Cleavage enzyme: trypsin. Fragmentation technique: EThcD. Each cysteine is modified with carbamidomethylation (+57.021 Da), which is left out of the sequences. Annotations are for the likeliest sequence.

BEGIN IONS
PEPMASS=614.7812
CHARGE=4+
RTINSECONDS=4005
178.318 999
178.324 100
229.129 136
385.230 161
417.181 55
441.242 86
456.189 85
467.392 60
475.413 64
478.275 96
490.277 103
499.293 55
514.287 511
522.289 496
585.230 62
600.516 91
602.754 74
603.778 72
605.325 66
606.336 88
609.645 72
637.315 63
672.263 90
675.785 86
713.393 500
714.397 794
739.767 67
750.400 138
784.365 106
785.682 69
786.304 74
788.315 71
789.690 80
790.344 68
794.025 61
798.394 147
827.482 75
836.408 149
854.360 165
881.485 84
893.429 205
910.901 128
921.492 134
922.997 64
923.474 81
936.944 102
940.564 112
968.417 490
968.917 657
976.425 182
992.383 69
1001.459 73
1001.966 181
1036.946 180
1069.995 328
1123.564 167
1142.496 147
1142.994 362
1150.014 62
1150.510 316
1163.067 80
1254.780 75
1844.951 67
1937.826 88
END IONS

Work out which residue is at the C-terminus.
Arginine (R).

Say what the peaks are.
675.785 = y11++ | 976.425 = y16++ | 1150.510 = y19++ | 456.189 = z3 | 585.230 = z4 | 672.263 = z5 | 786.304 = z6 | 854.360 = z14++ | 910.901 = z15++ | 968.417 = z16++ | 1036.946 = z17++ | 1142.496 = z19++ | 385.230 = c3 | 522.289 = c4 | 637.315 = c5 | 750.400 = c6 | 1123.564 = c9 | 836.408 = c14++ | 893.429 = c15++ | 936.944 = c16++ | 1001.459 = c17++ | 1069.995 = c18++ | 1150.014 = c19++ | 968.917 = z16++ isotope | 1142.994 = z19++ isotope

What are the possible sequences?
RNPHDIELMMFAQANSEHCR
Confidence in the match: 99%

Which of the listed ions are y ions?
y11, y16 and y19.

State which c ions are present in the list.
c3, c4, c5, c6, c9, c14, c15, c16, c17, c18 and c19.